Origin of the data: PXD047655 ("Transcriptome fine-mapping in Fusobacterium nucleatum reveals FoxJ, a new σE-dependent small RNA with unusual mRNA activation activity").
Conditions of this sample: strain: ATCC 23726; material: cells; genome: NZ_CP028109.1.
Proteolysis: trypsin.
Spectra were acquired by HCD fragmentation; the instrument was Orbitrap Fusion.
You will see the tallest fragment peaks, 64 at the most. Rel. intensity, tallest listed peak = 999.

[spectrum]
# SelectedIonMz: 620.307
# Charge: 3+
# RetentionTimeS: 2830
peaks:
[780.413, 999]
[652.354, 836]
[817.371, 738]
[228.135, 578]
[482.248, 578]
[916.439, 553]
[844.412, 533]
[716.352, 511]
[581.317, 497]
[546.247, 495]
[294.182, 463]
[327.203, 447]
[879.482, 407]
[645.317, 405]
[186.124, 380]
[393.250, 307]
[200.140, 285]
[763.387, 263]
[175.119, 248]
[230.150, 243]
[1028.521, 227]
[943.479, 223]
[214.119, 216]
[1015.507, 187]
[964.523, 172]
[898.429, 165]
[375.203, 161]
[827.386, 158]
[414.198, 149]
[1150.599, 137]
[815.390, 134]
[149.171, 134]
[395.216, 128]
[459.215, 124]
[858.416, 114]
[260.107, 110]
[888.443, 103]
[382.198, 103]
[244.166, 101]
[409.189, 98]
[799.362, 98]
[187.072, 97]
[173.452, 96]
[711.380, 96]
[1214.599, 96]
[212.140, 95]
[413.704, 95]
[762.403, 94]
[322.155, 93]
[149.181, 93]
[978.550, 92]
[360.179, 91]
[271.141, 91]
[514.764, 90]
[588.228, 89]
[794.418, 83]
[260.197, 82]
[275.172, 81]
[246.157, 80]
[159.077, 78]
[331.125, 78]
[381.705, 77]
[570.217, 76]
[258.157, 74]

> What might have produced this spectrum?
TKGEAGTGDVVQAVSHM[+15.9949]R [high, 99%]

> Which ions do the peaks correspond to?
- y1, 175.119
- y2, 322.155
- y3, 459.215
- y4, 546.247
- y6, 716.352
- y7, 844.412
- y8, 943.479
- y16++, 815.390
- b2, 230.150
- b7, 645.317
- b9, 817.371
- b9++, 409.189
- b10, 916.439
- b11, 1015.507
- b13, 1214.599
- y2-CH4SO, 258.157
- y3-CH4SO, 395.216
- y4-CH4SO, 482.248
- y5-CH4SO, 581.317
- y6-CH4SO, 652.354
- y7-CH4SO, 780.413
- y7-NH3, 827.386
- y7-H2O++, 413.704
- y7-NH3++, 414.198
- y8-CH4SO, 879.482
- y9-CH4SO, 978.550
- y11-CH4SO, 1150.599
- b2-H2O, 212.140
- b9-H2O, 799.362
- b10-H2O, 898.429
- a10, 888.443
- int(VVQ), 327.203
- int(GTGD), 331.125

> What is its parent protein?
Pyridoxal 5'-phosphate synthase subunit PdxS (pdxS, Q8RDP7), residues 136 to 153.

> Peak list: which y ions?
y1, y2, y3, y4, y6, y7, y8 and y16.

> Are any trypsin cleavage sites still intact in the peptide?
1, C-terminal to K2.